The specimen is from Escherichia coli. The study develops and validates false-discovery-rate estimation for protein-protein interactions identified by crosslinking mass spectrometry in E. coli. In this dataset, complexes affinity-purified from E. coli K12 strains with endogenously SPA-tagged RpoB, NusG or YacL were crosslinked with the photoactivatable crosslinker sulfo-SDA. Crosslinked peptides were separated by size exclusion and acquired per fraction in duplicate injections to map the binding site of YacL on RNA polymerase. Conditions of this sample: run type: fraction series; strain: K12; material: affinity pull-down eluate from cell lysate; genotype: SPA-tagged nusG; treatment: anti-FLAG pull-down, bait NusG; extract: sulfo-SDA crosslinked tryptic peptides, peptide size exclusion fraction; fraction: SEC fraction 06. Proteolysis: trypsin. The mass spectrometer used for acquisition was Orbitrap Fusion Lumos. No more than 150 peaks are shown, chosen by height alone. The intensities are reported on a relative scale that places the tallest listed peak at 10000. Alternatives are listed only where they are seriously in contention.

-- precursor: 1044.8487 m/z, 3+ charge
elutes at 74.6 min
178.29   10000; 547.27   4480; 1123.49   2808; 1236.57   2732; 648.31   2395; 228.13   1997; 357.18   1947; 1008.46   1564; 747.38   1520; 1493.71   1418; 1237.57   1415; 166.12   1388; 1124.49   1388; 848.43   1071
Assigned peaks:
547.27 y5
648.31 y6
747.38 y7
848.43 y8
1008.46 y9
1123.49 y10
1236.57 y11
1493.71 y14
228.13 b2
357.18 b3
1124.49 y10 iso1
1237.57 y11 iso1
What it could be:
#1 NLEITQNLAGGAENTLASVLDC(+57.02)TVTPMGSR (highly likely)
Modifications: carbamidomethylation on C22; Calculated mass: 3131.5227 Da; Mass error: +0.5 ppm; Explained intensity: 68%; Bond coverage: 10 of 29; Taxon: Escherichia coli; Measured neutral mass: 3131.524 Da; Stretches of unproven order: N1-L2, I4-L16, A17-V19, P26-R30